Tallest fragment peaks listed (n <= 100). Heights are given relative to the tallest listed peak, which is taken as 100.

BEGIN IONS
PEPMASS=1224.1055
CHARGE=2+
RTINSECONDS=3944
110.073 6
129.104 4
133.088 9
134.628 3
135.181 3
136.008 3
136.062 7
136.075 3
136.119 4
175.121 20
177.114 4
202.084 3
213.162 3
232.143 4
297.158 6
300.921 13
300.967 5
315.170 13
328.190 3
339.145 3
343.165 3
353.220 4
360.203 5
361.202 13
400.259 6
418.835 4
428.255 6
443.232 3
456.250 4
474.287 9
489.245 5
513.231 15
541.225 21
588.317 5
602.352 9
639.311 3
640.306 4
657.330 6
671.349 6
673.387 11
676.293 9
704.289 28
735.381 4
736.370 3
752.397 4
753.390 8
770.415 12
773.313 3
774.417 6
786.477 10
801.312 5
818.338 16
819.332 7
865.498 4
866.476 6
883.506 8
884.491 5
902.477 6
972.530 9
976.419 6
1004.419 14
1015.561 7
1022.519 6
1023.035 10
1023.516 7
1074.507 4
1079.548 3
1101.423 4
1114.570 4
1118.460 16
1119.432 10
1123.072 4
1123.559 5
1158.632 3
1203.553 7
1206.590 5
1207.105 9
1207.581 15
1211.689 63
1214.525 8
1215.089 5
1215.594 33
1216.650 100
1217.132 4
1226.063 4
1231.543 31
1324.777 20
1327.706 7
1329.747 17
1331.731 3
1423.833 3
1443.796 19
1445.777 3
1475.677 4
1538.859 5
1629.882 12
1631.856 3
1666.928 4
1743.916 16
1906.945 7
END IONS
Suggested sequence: MASNHYNWNLPFGELAQLWR [very high]
Modified residues: none
Molecular formula: C113H159N31O29S
Share of listed intensity explained: 54%
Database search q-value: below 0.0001
Source protein: 6-phosphogluconate dehydrogenase, decarboxylating (gndA, A0AB35FZZ9)
Precursor neutral mass: 2446.196 Da
Residues the ladder does not order: M1-A2, P11-F12, G13-E14
Fragment ions: 1216.650 y10 | 1215.594 parent-NH3^2 | 1231.543 b10 | 704.289 b6 | 541.225 b5 | 175.121 y1 | 1443.796 y12 | 1329.747 y11 | 818.338 b7 | 1118.460 b9 | 1743.916 y14 | 513.231 a5 | 1004.419 b8 | 361.202 y2 | 1629.882 y13 | 673.387 y5 | 786.477 y6 | 676.293 a6 | 972.530 y8 | 474.287 y3 | 602.352 y4 | 1214.525 b10-NH3 | 1203.553 a10 | 976.419 a8 | 1022.519 y16^2 | 110.073 imm H | 801.312 b7-NH3 | 1215.089 parent-H2O^2 | 1101.423 b9-NH3 | 1123.072 y18^2 | 1114.570 y18-NH3^2 | 1475.677 b12 | 1079.548 y17^2 | 339.145 SNH internal | 136.075 imm Y | 202.084 SN internal

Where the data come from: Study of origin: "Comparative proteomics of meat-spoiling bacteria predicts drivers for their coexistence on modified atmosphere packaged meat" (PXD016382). Conditions of this sample: material: bacterial cells; medium: meat simulation medium; time: exponential growth phase. Cleavage enzyme: trypsin. Run on Q Exactive HF-X, fragmented with HCD.